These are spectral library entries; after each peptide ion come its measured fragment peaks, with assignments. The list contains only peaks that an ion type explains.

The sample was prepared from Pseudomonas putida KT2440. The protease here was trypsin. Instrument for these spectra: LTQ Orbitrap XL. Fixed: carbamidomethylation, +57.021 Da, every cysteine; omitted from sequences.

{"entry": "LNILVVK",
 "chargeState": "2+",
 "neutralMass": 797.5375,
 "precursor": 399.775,
 "mass_to_charge": [72.081,84.081,86.097,129.102,130.086,147.112,228.133,345.250,458.331,571.414,685.462],
 "abundance": [13,10,100,16,4,8,8,2,3,2,3],
 "ion": ["imm V","imm K-NH3","imm L/I","y(1)-H2O+","y(1)-NH3+","y(1)+","b(2)+","y(3)+","y(4)+","y(5)+","y(6)+"]}
How sure: firm

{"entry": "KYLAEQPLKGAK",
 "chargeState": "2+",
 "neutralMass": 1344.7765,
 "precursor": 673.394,
 "mass_to_charge": [129.102,136.075,147.113,275.172,292.166,339.240,387.239,405.251,609.347,613.404,664.885,733.389,870.511,941.542,1054.625,1217.697],
 "abundance": [100,10,9,15,6,2,2,3,9,21,11,5,6,28,35,16],
 "ion": ["y(1)-H2O+","imm Y","y(1)+","y(3)+","b(2)+","PLK internal","b(3)-H2O+","b(3)+","y(11)++","y(6)+","precursor-NH3++","b(6)+","y(8)+","y(9)+","y(10)+","y(11)+"]}
How sure: firm